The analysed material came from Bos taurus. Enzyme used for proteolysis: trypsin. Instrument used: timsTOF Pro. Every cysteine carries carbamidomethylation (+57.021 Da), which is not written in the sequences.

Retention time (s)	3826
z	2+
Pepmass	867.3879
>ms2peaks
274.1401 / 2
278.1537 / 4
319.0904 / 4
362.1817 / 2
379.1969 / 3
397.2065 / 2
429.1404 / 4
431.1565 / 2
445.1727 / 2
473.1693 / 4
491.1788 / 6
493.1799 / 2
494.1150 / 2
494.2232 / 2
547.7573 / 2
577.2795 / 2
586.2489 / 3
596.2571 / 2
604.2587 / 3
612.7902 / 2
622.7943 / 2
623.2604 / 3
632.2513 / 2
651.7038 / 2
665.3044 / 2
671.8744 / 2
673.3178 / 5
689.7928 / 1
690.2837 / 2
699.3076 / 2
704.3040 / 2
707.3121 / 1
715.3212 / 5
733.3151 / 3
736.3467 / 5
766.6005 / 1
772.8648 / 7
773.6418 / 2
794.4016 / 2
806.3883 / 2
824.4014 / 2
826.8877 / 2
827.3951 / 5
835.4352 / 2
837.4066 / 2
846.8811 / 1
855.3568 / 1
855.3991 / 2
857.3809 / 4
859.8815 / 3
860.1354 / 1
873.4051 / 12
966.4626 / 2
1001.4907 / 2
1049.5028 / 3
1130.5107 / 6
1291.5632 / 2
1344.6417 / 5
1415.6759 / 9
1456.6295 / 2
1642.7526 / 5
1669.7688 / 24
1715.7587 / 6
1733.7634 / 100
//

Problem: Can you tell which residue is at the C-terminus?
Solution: Residue: lysine (K).

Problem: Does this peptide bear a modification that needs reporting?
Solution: Affirmative: acetylation on the N-terminus and oxidation on M1.

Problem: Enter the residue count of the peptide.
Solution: The peptide has 14 residues.

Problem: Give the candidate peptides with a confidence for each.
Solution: [+42.0106]-M[+15.9949]EATLEQHLEDTMK [almost certain, 99%]

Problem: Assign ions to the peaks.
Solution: {"278.1537": "y2", "379.1969": "y3", "494.2232": "y4", "623.2604": "y5", "736.3467": "y6", "873.4051": "y7", "1001.4907": "y8", "1130.5107": "y9", "1344.6417": "y11", "1415.6759": "y12", "772.8648": "y13^2", "319.0904": "b2", "491.1788": "b4", "604.2587": "b5", "733.3151": "b6", "1456.6295": "b12", "855.3991": "y7-18", "473.1693": "b4-18", "586.2489": "b5-18", "1733.7634": "prec"}

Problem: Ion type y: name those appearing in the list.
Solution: y2, y3, y4, y5, y6, y7, y8, y9, y11, y12 and y13.